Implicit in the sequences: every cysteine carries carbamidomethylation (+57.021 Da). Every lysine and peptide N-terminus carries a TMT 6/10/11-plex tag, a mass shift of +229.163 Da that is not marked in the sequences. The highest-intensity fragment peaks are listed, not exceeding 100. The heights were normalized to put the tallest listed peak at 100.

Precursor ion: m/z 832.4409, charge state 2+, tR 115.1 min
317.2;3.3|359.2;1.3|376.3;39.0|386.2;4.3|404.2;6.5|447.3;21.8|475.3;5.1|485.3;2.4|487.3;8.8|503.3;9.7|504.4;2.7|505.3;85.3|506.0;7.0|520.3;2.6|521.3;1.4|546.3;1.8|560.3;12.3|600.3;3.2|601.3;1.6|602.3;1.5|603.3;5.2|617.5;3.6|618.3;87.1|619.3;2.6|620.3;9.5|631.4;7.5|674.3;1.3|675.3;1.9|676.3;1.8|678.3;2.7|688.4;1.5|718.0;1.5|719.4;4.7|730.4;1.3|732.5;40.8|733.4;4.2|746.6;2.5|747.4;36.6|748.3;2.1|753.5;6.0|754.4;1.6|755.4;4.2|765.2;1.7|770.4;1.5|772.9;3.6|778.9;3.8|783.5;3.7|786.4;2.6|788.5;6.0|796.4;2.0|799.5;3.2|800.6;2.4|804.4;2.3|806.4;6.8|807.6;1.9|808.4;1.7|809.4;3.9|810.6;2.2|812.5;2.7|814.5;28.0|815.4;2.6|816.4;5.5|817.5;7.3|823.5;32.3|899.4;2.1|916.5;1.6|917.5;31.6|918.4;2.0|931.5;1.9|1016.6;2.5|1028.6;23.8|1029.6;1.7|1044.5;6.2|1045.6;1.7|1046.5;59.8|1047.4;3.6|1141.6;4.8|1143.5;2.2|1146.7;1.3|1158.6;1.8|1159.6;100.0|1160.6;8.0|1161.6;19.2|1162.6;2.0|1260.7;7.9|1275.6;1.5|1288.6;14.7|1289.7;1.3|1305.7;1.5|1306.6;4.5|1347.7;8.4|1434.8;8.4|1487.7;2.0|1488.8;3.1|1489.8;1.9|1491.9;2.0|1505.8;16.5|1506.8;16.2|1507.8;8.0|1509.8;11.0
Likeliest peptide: SSVDESPLDEK
Est. probability: 99%
Next best: none found
Mods: only the fixed ones
Chemical formula: C65[13C]8H120N14[15N]2O27
Calculated mass: 1662.8718 Da
Error: -2.7 ppm
Explained intensity: 69%
Cleavages seen: 9 of 10
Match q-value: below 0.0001
Annotated peaks: 505.3 [y2], 620.3 [y3], 917.5 [y6], 1046.5 [y7], 1161.6 [y8], 1260.7 [y9], 1347.7 [y10], 317.2 [b1], 404.2 [b2], 503.3 [b3], 618.3 [b4], 747.4 [b5], 931.5 [b7], 1044.5 [b8], 1159.6 [b9], 1288.6 [b10], 487.3 [y2-H2O], 603.3 [y3-NH3], 812.5 [y5-H2O], 899.4 [y6-H2O], 1028.6 [y7-H2O], 1143.5 [y8-H2O], 386.2 [b2-H2O], 485.3 [b3-H2O], 600.3 [b4-H2O], 816.4 [b6-H2O], 1141.6 [b9-H2O], 475.3 [a3], 719.4 [a5], 806.4 [a6], 1016.6 [a8], 376.3 [y1 or a2], 823.5 [prec-H2O²⁺], 504.4 [b3 M+1], 601.3 [b4-H2O M+1], 619.3 [b4 M+1], 748.3 [b5 M+1], 918.4 [y6 M+1], 1045.6 [b8 M+1], 1047.4 [y7 M+1], 1160.6 [b9 M+1], 1162.6 [y8 M+1], 1289.7 [b10 M+1]

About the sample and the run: Sample organism: Rattus norvegicus. Recorded for this sample: strain: Han Wistar (RjHan:WI); time: 12 weeks on diet; diet: CDAA and CSAA animals mixed in one TMT plex. The protein sample was treated with trypsin for digestion. Mass spectrometer Orbitrap Fusion Lumos, fragmentation CID. Low-resolution MS/MS; allow 0.5 m/z on fragment masses.